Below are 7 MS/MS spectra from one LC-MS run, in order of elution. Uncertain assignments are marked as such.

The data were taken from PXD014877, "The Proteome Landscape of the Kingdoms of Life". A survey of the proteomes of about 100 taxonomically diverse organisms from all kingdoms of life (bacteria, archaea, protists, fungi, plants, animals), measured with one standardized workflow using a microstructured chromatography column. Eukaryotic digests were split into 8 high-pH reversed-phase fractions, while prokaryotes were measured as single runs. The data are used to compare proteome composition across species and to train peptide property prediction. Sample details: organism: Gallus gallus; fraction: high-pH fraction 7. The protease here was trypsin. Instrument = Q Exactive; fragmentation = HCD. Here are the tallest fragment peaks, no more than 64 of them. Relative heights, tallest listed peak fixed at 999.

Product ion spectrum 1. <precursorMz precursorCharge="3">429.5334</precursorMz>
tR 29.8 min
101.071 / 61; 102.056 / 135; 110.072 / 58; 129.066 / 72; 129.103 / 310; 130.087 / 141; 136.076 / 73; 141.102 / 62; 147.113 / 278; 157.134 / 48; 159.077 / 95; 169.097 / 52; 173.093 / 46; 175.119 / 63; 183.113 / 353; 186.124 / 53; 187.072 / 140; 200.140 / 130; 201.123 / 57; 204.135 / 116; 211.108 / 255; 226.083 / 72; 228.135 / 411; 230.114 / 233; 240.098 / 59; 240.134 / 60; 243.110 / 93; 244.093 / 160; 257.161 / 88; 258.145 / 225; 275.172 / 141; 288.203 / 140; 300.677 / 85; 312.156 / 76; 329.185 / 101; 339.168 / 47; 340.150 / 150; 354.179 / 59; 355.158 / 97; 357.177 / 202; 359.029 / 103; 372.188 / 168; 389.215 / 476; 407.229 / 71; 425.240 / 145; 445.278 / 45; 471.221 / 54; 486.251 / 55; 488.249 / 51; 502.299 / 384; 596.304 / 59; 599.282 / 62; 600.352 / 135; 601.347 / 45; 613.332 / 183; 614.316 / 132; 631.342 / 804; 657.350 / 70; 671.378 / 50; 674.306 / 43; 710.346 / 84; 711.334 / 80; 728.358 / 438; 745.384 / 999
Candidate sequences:
1. EQEGEVQAHMK selected as M+1: 0.70
2. another sequence or form: 0.30
Measured neutral mass: 1285.578 Da (M+1 peak)
Fragment matches: 147.113 is y1+, 486.251 is y4+, 614.316 is y5+, 129.103 is y1-H2O+, 130.087 is y1-NH3+, 240.098 is b2-H2O+, 102.056 is a1+, 230.114 is a2+, 101.071 is imm Q, 110.072 is imm H

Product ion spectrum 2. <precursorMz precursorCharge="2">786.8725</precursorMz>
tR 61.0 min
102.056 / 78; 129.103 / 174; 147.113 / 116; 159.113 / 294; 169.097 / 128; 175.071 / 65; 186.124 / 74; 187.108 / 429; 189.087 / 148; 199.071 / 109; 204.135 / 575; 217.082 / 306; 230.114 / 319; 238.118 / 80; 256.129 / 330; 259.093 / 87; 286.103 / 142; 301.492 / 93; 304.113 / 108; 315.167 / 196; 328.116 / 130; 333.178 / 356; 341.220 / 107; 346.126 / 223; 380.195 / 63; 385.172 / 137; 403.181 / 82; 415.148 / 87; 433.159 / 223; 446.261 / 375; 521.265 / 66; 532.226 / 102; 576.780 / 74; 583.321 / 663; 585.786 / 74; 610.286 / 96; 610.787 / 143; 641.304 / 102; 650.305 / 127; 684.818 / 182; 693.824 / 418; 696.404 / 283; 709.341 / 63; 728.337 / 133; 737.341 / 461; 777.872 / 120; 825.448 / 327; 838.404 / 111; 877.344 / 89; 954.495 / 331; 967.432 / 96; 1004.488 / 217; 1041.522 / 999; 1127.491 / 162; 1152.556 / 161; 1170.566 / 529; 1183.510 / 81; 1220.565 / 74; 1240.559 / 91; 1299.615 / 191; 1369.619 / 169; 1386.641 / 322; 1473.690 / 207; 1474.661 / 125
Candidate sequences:
1. VSSEESEEIHLEGK: 0.99
Monoisotopic mass: 1571.7315 Da | Measured neutral mass: 1571.730 Da
Fragment matches: 147.113 is y1+, 204.135 is y2+, 333.178 is y3+, 446.261 is y4+, 583.321 is y5+, 696.404 is y6+, 825.448 is y7+, 954.495 is y8+, 1041.522 is y9+, 521.265 is y9++, 1170.566 is y10+, 585.786 is y10++, 1299.615 is y11+, 650.305 is y11++, 1386.641 is y12+, 693.824 is y12++, 737.341 is y13++, 187.108 is b2+, 403.181 is b4+, 532.226 is b5+, 877.344 is b8+, 1127.491 is b10+, 1369.619 is b12+, 129.103 is y1-H2O+, 186.124 is y2-H2O+, 315.167 is y3-H2O+, 1152.556 is y10-H2O+, 576.780 is y10-H2O++, 641.304 is y11-H2O++, 684.818 is y12-H2O++, 728.337 is y13-H2O++, 169.097 is b2-H2O+, 256.129 is b3-H2O+, 385.172 is b4-H2O+, 159.113 is a2+, 777.872 is prec-H2O++, 175.071 is internal-SS, 189.087 is internal-SE-CO, 199.071 is internal-SE-H2O, 217.082 is internal-SE, 259.093 is internal-EE, 286.103 is internal-SSE-H2O, 304.113 is internal-SSE, 328.116 is internal-SEE-H2O, 346.126 is internal-SEE, 380.195 is internal-EIH, 433.159 is internal-SSEE, 102.056 is imm E

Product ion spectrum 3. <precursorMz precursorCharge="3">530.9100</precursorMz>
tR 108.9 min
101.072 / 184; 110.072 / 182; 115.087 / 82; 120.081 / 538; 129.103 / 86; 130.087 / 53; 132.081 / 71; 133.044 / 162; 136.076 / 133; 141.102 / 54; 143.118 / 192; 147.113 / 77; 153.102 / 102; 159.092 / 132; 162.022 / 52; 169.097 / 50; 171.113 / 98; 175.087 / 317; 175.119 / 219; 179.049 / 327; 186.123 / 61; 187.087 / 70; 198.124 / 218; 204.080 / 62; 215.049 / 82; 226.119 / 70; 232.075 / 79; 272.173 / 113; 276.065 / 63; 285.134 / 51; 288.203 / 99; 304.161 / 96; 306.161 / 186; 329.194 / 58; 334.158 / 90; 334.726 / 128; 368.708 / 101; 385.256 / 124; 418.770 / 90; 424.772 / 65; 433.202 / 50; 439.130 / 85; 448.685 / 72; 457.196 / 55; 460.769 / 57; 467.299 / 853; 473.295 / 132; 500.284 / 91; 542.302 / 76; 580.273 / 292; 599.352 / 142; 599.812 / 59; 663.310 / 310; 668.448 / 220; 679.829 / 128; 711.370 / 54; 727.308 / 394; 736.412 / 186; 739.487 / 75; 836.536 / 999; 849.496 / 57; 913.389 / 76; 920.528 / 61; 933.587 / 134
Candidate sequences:
1. AC[Carbamidomethyl]C[Carbamidomethyl]DYALHVDIPR selected as M+1: 0.99
Monoisotopic mass: 1588.7126 Da | Measured neutral mass: 1589.708 Da (M+1 peak)
Fragment matches: 175.119 is y1+, 272.173 is y2+, 385.256 is y3+, 500.284 is y4+, 599.352 is y5+, 736.412 is y6+, 368.708 is y6++, 849.496 is y7+, 920.528 is y8+, 460.769 is y8++, 542.302 is y9++, 599.812 is y10++, 679.829 is y11++, 232.075 is b2+, 204.080 is a2+, 110.072 is imm H, 133.044 is imm C(cam), 136.076 is imm Y

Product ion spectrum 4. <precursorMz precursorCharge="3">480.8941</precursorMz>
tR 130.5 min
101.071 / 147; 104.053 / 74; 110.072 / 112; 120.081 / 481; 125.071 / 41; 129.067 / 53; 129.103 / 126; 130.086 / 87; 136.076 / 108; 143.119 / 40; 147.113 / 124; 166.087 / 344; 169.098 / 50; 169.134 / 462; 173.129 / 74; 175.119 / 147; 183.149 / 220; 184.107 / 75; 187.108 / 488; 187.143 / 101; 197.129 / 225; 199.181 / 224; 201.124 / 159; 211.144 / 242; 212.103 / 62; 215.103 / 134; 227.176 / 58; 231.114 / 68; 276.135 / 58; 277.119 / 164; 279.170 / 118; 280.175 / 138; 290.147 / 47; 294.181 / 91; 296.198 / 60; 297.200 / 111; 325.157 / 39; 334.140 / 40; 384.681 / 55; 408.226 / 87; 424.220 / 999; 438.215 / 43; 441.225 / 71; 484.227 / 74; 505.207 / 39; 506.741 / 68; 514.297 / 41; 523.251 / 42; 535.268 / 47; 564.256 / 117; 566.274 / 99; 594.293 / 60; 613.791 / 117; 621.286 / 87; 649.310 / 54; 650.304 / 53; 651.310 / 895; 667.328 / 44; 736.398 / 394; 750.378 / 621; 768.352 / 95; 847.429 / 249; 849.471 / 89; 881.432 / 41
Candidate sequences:
1. DVVDMLFHH[Carbamidomethyl]DR: 0.70
2. another sequence or form: 0.30
Measured neutral mass: 1439.660 Da
Fragment matches: 175.119 is y1+, 290.147 is y2+, 484.227 is y3+, 621.286 is y4+, 768.352 is y5+, 384.681 is y5++, 881.432 is y6+, 441.225 is y6++, 506.741 is y7++, 564.256 is y8++, 613.791 is y9++, 215.103 is b2+, 187.108 is a2+, 104.053 is imm M, 110.072 is imm H, 120.081 is imm F

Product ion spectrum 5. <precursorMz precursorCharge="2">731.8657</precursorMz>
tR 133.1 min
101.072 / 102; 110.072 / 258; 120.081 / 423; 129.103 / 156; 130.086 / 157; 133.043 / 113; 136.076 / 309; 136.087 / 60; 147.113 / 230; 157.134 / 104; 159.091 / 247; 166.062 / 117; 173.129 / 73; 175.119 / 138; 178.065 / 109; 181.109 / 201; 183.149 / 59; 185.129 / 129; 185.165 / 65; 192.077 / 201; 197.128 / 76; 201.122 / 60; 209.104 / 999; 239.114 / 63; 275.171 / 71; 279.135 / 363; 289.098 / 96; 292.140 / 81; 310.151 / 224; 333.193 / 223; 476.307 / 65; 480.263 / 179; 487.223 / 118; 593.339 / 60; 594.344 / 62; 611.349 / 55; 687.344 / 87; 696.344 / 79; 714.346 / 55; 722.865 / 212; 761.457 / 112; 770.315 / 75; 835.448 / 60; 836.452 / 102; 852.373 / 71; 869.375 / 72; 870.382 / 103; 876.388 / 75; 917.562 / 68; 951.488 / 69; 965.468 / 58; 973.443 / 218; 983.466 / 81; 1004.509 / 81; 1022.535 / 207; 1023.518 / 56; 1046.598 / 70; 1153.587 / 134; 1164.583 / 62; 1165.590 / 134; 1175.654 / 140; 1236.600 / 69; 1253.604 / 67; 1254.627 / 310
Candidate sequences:
1. AHTMAEEVIFWK selected as M+1: 0.99
Monoisotopic mass: 1460.7122 Da | Measured neutral mass: 1461.717 Da (M+1 peak)
Fragment matches: 147.113 is y1+, 333.193 is y2+, 480.263 is y3+, 209.104 is b2+, 310.151 is b3+, 770.315 is b7+, 129.103 is y1-H2O+, 130.086 is y1-NH3+, 1004.509 is y8-NH3+, 1236.600 is y10-NH3+, 292.140 is b3-H2O+, 181.109 is a2+, 239.114 is internal-HT, 110.072 is imm H, 120.081 is imm F, 159.091 is imm W

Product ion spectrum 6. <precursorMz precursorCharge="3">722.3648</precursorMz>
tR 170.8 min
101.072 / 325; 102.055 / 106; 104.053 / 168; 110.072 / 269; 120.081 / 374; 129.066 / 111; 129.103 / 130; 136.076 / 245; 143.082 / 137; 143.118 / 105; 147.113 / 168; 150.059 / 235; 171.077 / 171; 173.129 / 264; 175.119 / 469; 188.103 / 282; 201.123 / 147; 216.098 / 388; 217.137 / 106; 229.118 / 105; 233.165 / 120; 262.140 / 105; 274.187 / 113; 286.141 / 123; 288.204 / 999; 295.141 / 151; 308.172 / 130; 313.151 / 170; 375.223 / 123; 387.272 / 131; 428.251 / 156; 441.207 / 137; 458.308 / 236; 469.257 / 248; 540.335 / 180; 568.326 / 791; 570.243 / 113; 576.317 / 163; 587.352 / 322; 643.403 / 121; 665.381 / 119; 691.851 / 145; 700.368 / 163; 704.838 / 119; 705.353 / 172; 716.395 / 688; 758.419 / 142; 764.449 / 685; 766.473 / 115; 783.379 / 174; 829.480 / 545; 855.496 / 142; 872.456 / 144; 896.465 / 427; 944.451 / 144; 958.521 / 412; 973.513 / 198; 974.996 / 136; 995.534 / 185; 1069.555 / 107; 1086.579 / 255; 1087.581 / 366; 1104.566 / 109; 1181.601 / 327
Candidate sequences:
1. NTSQVLLHDVYM[Oxidation]LC[Carbamidomethyl]VLDK selected as M+1: 0.55
2. another sequence or form: 0.45
Measured neutral mass: 2164.073 Da (M+1 peak)
Fragment matches: 147.113 is y1+, 262.140 is y2+, 375.223 is y3+, 704.838 is y11++, 974.996 is y16++, 216.098 is b2+, 129.103 is y1-H2O+, 188.103 is a2+, 101.072 is imm Q, 104.053 is imm M, 110.072 is imm H, 136.076 is imm Y

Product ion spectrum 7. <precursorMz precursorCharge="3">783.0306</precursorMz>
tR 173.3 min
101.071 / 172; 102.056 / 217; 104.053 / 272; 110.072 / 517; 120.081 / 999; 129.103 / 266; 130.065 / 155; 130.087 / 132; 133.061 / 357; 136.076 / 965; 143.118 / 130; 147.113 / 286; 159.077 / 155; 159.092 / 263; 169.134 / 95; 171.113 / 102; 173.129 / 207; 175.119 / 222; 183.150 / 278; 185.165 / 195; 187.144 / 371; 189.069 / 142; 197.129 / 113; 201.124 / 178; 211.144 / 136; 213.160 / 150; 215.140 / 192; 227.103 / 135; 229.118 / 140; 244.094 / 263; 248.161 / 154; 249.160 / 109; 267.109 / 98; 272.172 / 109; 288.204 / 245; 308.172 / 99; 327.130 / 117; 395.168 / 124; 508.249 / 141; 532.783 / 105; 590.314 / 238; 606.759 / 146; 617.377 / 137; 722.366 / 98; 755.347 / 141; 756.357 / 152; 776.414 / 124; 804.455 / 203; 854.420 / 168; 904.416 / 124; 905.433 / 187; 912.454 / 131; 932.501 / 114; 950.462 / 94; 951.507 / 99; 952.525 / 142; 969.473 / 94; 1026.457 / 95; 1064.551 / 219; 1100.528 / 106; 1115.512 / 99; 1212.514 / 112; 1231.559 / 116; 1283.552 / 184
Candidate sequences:
1. MGLNAEHSWADAPIVGHLWEN: 0.90
Monoisotopic mass: 2346.0852 Da | Source protein: carnitine O-palmitoyltransferase (CPT1A, Q6B842) | Measured neutral mass: 2346.070 Da | Specificity: one end was not made by the enzyme
Fragment matches: 133.061 is y1+, 755.347 is y6+, 854.420 is y7+, 1064.551 is y9+, 532.783 is y9++, 189.069 is b2+, 1026.457 is b9+, 1212.514 is b11+, 606.759 is b11++, 1283.552 is b12+, 950.462 is b18++, 244.094 is y2-H2O+, 308.172 is internal-GHL, 617.377 is internal-PIVGHL, 102.056 is imm E, 104.053 is imm M, 110.072 is imm H, 159.092 is imm W